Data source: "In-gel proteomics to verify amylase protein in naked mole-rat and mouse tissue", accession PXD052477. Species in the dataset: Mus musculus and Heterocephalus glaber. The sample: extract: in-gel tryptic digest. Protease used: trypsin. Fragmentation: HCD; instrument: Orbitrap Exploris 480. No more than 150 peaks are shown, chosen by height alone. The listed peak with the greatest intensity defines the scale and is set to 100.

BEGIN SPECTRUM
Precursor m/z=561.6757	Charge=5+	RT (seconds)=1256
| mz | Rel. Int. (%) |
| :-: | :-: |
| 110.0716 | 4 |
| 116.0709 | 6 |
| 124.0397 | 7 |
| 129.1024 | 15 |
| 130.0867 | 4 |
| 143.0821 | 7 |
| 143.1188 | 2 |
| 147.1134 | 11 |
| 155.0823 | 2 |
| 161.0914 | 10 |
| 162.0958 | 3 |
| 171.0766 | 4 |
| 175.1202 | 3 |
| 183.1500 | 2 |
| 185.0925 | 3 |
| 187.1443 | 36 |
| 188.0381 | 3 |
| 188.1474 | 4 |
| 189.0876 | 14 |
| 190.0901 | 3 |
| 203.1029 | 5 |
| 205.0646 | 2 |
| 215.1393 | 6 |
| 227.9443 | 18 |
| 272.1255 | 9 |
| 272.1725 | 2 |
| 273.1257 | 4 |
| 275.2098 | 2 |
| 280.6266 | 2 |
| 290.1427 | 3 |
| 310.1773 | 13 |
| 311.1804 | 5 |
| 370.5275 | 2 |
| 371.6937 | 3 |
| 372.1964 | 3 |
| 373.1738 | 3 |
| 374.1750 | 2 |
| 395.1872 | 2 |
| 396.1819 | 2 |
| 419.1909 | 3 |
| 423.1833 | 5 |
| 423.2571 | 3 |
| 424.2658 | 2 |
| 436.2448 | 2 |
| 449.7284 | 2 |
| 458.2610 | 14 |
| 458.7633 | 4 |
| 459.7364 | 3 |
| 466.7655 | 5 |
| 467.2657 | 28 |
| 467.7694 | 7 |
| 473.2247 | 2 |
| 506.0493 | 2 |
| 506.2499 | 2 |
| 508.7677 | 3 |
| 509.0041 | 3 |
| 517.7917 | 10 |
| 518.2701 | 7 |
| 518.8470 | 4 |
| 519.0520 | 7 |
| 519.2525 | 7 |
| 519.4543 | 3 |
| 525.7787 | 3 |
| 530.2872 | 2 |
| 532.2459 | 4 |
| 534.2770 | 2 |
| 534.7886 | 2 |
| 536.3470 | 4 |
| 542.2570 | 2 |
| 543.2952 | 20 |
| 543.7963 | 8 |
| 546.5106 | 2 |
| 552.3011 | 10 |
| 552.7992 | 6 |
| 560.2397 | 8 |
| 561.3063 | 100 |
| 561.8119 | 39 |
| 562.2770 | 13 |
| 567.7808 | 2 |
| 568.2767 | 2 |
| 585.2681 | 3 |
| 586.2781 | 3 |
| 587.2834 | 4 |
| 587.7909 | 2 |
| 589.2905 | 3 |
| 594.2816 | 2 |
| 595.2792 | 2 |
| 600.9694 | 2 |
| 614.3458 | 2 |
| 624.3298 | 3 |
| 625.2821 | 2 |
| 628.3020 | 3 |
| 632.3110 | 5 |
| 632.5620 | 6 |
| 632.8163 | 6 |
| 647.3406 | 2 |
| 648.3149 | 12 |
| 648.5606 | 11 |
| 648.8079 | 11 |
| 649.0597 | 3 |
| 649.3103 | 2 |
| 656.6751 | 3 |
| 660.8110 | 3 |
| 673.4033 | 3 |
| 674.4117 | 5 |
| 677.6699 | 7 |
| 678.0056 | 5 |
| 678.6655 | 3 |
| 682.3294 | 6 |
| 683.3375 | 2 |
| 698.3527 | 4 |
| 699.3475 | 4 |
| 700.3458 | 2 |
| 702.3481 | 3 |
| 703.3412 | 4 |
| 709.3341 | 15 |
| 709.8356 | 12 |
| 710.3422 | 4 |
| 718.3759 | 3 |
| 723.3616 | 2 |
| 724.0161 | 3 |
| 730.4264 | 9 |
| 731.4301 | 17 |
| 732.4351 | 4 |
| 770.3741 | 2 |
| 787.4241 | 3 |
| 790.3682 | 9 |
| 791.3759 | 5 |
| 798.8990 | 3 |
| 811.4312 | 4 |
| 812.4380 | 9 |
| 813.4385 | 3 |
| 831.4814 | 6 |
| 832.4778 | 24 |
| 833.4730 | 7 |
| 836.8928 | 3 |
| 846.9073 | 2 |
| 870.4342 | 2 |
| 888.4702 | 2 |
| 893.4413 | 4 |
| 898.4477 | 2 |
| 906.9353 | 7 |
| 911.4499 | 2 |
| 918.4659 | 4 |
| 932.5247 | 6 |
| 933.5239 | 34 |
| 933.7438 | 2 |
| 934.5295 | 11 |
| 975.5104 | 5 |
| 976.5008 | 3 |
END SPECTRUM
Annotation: y1 (175.12), y2 (290.14), y3 (419.19), y5 (589.29), y6 (703.34), y7 (790.37), y8 (918.47), y8(2+) (459.74), y10(2+) (567.78), y11(2+) (625.28), y12(2+) (660.81), y13(2+) (709.33), y13(3+) (473.22), y15(2+) (846.91), y18(3+) (677.67), y19(3+) (723.36), y23(5+) (518.85), b2 (215.14), b16-H2O(2+) (870.43), a2 (187.14), imm. H (110.07), a2+i (188.15), y23(5+)+i (519.05), y23(5+)+2i (519.25), y23(5+)+3i (519.45), y18(3+)+i (678.01), y13(2+)+i (709.84), y13(2+)+2i (710.34), y7+i (791.38)
Rank 1: TLPGMHHPIQM(+15.99)KPADSEKSNAVEDR
Reliability: 65%
Runners-up: TLPGM(+15.99)HHPIQMKPADSEKSNAVEDR (confidence 35%)
Positional isomers that this scan does not fully resolve.
Neutral mass: 2803.342 Da